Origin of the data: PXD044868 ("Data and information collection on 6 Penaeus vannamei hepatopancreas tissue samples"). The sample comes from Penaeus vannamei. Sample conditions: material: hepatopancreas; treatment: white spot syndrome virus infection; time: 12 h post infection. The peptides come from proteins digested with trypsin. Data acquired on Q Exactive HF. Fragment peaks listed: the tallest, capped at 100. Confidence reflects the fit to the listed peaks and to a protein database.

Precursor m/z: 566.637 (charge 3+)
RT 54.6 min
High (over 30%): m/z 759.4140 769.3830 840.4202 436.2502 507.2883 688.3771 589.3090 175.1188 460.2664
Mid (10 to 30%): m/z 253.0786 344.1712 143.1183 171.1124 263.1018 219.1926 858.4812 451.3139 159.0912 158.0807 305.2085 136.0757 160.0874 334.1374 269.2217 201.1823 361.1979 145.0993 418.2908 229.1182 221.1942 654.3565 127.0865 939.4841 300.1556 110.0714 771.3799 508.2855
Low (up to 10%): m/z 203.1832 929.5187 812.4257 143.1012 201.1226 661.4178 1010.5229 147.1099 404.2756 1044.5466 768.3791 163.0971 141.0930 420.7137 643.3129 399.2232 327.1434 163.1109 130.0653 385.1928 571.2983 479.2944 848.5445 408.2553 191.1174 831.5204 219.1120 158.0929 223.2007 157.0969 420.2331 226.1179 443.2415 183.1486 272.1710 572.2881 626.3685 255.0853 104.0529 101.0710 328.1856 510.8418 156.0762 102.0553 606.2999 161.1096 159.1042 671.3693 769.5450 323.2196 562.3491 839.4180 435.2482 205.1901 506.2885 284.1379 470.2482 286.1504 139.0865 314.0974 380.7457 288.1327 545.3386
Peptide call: (+304.21)-MAFDAVAVEVWR (99%)
Monoisotopic mass: 1696.8914 Da
Explained intensity: 65%
Bonds covered: 11 of 11
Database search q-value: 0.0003
From protein: Ig-like domain-containing protein (C7M84_009012, A0A3R7P174)
Species: Penaeus vannamei
Identified fragments: y6 759.41; b4 769.38; b5 840.42; b1 436.25; b2 507.29; y5 688.38; y4 589.31; y1 175.12; y3 460.27; y2-NH3 344.17; int AV-CO 143.12; int AV 171.11; int FD 263.10; y7 858.48; Imm-W 159.09; int AFD 334.14; y2 361.20; int VE 229.12; b3 654.36; b6 939.48; int AVE 300.16; y8 929.52; a5 812.43; int VE-CO 201.12; b7 1010.52; y9 1044.55; int VAVE 399.22; y4-H2O 571.30; a2 479.29; a1 408.26; int AF-CO 191.12; int AF 219.11; y1-NH3 158.09; y3-NH3 443.24; a3 626.37; Imm-M 104.05; int VEV 328.19; Imm-E 102.06; y4-H2O^2 286.15